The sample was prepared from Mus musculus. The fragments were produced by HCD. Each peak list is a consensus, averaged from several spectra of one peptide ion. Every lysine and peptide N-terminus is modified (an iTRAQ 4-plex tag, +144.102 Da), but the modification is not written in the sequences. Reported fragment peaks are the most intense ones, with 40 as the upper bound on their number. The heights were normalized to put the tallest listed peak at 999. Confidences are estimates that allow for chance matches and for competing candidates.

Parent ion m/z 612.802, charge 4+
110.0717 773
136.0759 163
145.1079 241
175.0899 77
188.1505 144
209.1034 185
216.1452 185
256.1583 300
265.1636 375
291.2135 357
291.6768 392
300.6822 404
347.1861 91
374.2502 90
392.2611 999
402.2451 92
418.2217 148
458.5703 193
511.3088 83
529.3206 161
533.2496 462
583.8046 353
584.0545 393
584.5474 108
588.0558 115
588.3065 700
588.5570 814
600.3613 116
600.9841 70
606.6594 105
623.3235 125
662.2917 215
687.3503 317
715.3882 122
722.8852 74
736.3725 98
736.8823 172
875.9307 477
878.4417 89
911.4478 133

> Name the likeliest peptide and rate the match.
AMADEVT[Phospho]EKQVYDAHTK
Certainty: 99%

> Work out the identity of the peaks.
291.2135,y1
392.2611,y2
529.3206,y3
265.1636,y3 2+
600.3613,y4
300.6822,y4 2+
715.3882,y5
878.4417,y6
216.1452,b1
347.1861,b2
418.2217,b3
533.2496,b4
662.2917,b5
374.2502,y2-H2O
511.3088,y3-H2O
256.1583,y3-H2O 2+
291.6768,y4-H2O 2+
623.3235,b9-H3PO4 2+
687.3503,b10-H3PO4 2+
736.8823,b11-H3PO4 2+
875.9307,b13-H3PO4 2+
911.4478,b14-H3PO4 2+
188.1505,a1
588.3065,parent-H3PO4 4+
209.1034,int. AH
402.2451,int. EK
110.0717,imm. H
136.0759,imm. Y
145.1079,cleaved tag
588.5570,parent-H3PO4 4+ 13C

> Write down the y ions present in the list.
y1, y2, y3, y4, y5 and y6.

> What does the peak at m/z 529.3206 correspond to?
m/z 529.3206 represents y3, namely the last 3 residues (HTK), charge 1+.